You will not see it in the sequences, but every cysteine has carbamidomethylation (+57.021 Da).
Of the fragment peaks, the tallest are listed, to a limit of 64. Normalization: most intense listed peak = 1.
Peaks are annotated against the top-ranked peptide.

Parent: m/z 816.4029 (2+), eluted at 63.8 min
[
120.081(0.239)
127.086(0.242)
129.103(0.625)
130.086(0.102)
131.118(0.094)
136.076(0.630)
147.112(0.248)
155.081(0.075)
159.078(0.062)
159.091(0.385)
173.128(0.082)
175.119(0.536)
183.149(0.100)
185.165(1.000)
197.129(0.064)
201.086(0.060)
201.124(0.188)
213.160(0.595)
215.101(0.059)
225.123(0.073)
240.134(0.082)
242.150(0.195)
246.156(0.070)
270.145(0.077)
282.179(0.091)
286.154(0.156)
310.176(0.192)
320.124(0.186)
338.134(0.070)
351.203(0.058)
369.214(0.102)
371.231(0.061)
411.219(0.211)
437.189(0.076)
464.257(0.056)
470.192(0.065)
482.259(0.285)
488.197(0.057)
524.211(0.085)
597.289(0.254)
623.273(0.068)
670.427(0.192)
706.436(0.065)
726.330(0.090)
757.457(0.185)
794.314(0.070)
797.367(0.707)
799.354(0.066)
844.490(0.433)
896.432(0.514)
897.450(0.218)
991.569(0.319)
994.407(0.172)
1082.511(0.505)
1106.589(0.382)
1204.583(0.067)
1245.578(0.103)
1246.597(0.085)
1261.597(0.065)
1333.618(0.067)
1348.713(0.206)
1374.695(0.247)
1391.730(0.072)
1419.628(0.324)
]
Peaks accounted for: y1-H2O 129.103 | y1-NH3 130.086 | immonium Y 136.076 | y1 147.112 | immonium W 159.091 | int LS-CO 173.128 | a2 185.165 | int AE 201.086 | int LS 201.124 | b2 213.160 | b3-H2O 282.179 | int WV 286.154 | y2 310.176 | int SSY-H2O 320.124 | int SSY 338.134 | b4-H2O 369.214 | y3 411.219 | y4-H2O 464.257 | y4 482.259 | int SSYW 524.211 | y5 597.289 | y6 726.330 | y7 797.367 | y8 896.432 | y9 1082.511 | y10 1245.578 | y12 1419.628
Interpretation: VLSSYWVAEDATYK - confident
PTMs: none
Formula: C76H110N16O24
Calculated monoisotopic mass: 1630.7879 Da
Matched intensity: 60%
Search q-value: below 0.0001
Source protein: Ribosomal protein L15 (DPMN_010003, A0A9D4S0M6)
Protein positions: 115-128
Species: Dreissena polymorpha
Observed mass: 1630.791 Da

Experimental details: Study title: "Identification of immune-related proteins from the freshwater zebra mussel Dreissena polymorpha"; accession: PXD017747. The sample was taken from Dreissena polymorpha. The digestion used trypsin. Recorded on Q Exactive HF.